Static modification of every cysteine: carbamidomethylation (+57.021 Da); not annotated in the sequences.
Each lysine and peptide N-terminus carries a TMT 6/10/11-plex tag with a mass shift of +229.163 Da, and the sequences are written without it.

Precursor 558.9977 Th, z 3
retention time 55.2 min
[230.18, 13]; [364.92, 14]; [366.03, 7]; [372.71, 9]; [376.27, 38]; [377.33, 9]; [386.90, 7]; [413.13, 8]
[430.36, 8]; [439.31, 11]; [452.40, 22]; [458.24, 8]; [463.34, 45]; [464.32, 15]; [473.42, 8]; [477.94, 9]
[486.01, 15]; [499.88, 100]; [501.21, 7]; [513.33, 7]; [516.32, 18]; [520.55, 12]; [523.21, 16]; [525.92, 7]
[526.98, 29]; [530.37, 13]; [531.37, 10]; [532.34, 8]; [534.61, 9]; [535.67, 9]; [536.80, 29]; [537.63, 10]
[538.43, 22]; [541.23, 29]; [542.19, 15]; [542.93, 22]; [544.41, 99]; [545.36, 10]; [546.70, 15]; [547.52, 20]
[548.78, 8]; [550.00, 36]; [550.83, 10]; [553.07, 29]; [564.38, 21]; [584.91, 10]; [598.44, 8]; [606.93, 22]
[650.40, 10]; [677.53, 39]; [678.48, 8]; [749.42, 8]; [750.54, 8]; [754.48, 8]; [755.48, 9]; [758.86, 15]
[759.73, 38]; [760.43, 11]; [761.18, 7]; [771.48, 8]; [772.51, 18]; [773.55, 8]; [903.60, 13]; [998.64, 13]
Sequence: RSTPTPELTSK
Chance of being right: 0.99
Calculated monoisotopic mass: 1673.9718 Da; Error: -0.3 ppm; Share of listed intensity explained: 40%; Backbone bonds with an ion: 6 of 10; Taxon: Mus musculus; Precursor neutral mass: 1673.971 Da
Fragment assignments:
m/z 376.27: y(1)
m/z 377.33: y(1) isotope
m/z 386.90: b(5) 2+
m/z 452.40: y(6) 2+
m/z 463.34: y(2)
m/z 464.32: y(2) isotope
m/z 473.42: b(2)
m/z 499.88: b(7) 2+
m/z 547.52: b(8)-H2O 2+
m/z 553.07: parent-H2O 3+
m/z 564.38: y(3)
m/z 606.93: b(9) 2+
m/z 650.40: b(10) 2+
m/z 677.53: y(4)
m/z 678.48: y(4) isotope
m/z 754.48: b(5)-H2O
m/z 772.51: b(5)
m/z 773.55: b(5) isotope
m/z 903.60: y(6)
m/z 998.64: b(7)

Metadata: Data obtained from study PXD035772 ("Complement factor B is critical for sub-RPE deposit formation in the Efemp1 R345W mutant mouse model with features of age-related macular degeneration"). In terms of species, the sample is from Mus musculus. The study tests whether alternative complement pathway factor B (Cfb) is needed for sub-RPE deposit formation in Efemp1 R345W knock-in mice, a model with features of age-related macular degeneration. Eye proteomes from aged mice of different genotypes were compared by TMT11 multiplexed quantitative proteomics. All runs are fractions of one pooled labelled sample. Whole eyes minus lens; reduction, alkylation, ethanol-chloroform precipitation, trypsin digestion, TMT11 labelling, pooled, high-pH reversed-phase fractionation into 12 fractions, SPS-MS3 on Orbitrap Fusion Lumos. The proteins had been digested by trypsin. Which instrument and fragmentation? Orbitrap Fusion Lumos and CID. Fragments were measured at unit resolution, so match them within 0.5 m/z.